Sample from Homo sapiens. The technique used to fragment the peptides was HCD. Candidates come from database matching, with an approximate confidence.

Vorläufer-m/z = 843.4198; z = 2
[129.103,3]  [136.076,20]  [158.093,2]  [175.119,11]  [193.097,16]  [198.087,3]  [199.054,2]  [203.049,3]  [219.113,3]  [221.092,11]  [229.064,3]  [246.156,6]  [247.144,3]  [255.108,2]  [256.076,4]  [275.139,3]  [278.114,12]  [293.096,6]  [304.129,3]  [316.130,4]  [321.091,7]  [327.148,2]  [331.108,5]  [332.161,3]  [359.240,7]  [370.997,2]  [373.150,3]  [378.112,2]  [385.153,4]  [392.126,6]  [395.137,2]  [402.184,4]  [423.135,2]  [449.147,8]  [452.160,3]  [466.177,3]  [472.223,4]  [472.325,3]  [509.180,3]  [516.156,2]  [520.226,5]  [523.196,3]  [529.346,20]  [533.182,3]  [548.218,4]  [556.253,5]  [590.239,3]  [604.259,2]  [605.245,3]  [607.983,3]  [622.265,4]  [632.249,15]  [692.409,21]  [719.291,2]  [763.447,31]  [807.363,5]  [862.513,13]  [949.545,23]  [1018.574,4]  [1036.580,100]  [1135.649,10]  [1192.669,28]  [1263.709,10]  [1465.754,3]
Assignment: [+42.0106]-YGC[+57.0215]AGVSSVAYGLLAR
Confidence in the match: 99%
Mods: acetylation on the N-terminus and carbamidomethylation on C3
Monoisotopic mass: 1684.8243 Da
Intensity explained: 70%
Source protein: Glutaryl-CoA dehydrogenase, mitochondrial (GCDH, Q92947)
Order taken from the database: Y1-C3
Annotated peaks:
* 1036.580 = y10
* 763.447 = y7
* 1192.669 = y12
* 949.545 = y9
* 692.409 = y6
* 136.076 = immonium Y
* 529.346 = y5
* 193.097 = int(YG-CO)
* 632.249 = b6-H2O
* 862.513 = y8
* 221.092 = int(YG)
* 175.119 = y1
* 1263.709 = y13
* 1135.649 = y11
* 359.240 = y3
* 246.156 = y2
* 1018.574 = y10-H2O
* 472.325 = y4
* 533.182 = b5-H2O
* 395.137 = a3
* 158.093 = y1-NH3
* 423.135 = b3